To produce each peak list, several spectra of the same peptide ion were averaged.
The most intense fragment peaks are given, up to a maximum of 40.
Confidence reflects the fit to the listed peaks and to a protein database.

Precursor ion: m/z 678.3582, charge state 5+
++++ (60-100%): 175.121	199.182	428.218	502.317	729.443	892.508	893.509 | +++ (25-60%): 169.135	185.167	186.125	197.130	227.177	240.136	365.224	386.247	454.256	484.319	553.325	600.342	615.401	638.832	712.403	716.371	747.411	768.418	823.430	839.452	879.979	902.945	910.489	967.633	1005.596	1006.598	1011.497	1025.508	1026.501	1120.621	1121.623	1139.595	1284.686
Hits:
#1 LTKETIHLGALDEDSIVYIHKIDSMYNLR (60%)
#2 none of these (40%)
Fragment assignments:
- y1, 175.121
- b4-18, 454.256
- y9, 1139.595
- b2-18, 197.130
- y8, 1011.497
- y10^2, 638.832

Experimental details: The sample was taken from Escherichia coli. Fragmentation technique: HCD.